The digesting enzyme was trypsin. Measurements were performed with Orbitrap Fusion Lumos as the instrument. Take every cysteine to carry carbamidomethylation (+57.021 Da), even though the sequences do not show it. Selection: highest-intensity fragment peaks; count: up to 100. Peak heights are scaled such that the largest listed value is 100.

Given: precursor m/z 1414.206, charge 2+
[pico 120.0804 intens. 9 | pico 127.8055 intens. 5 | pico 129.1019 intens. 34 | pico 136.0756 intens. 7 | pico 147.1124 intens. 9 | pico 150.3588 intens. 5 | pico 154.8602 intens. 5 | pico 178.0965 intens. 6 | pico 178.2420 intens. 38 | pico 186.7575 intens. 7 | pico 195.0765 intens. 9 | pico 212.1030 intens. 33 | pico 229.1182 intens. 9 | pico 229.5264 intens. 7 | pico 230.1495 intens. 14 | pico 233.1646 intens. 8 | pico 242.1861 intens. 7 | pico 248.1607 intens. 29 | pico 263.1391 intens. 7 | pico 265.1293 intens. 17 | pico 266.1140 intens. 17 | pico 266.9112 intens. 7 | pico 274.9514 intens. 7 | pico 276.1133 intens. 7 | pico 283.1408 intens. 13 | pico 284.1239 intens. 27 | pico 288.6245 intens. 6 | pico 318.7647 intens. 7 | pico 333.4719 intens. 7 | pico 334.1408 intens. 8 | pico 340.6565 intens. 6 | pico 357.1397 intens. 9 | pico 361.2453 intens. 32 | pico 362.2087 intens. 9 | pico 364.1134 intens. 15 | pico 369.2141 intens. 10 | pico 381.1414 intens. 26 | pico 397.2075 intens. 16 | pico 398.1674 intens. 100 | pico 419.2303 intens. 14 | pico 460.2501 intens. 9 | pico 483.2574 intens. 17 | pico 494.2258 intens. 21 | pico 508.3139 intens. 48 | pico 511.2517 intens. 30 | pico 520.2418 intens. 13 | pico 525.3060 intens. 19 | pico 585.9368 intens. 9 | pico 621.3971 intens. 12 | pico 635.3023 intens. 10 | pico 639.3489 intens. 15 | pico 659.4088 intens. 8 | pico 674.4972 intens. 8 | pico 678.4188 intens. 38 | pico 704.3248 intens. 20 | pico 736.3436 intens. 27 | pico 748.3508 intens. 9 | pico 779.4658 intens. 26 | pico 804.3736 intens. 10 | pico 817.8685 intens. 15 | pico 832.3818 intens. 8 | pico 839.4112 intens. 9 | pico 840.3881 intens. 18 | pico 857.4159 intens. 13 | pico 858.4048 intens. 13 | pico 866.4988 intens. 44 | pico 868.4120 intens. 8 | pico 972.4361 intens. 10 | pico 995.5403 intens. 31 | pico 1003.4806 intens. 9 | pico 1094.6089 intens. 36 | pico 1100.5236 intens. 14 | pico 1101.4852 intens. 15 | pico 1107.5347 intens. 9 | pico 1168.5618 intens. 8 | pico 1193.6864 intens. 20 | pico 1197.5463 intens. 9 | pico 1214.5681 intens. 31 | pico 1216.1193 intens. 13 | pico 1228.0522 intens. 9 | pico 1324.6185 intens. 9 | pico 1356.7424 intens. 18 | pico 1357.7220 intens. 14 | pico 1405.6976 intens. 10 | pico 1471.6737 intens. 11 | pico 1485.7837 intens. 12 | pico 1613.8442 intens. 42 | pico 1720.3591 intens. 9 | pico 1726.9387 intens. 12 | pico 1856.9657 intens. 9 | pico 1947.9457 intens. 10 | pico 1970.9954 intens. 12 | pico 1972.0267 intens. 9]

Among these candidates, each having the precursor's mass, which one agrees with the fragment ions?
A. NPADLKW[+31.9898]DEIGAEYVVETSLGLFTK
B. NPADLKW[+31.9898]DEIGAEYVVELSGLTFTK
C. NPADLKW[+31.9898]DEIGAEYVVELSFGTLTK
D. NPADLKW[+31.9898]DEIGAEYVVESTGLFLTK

(D)

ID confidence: 0.90
Annotated peaks: imm(F) (120.0804); y1-18 (129.1019); imm(Y) (136.0756); y1 (147.1124); b2-17 (195.0765); b2 (212.1030); DL internal (229.1182); y2-18 (230.1495); LK internal (242.1861); y2 (248.1607); YV internal (263.1391); b3-18 (265.1293); b3-17 (266.1140); b3 (283.1408); PAD internal (284.1239); y3 (361.2453); YVV internal (362.2087); b4-17 (381.1414); PADL internal (397.2075); b4 (398.1674); TGLF internal (419.2303); a5 (483.2574); b5-17 (494.2258); y4 (508.3139); b5 (511.2517); PADLK internal (525.3060); y5 (621.3971); b6 (639.3489); y6 (678.4188); b13^2 (736.3436); y7 (779.4658); b14^2 (817.8685); b7-18 (839.4112); b7-17 (840.3881); b7 (857.4159); b15-18^2 (858.4048); y8 (866.4988); b8 (972.4361); y9 (995.5403); y10 (1094.6089); b9 (1101.4852); y11 (1193.6864); b10-17 (1197.5463); b10 (1214.5681); b12-18 (1324.6185); y12 (1356.7424); precursor-17^2 (1405.6976); b13 (1471.6737); y13 (1485.7837); y15 (1613.8442); y16 (1726.9387); y18 (1970.9954)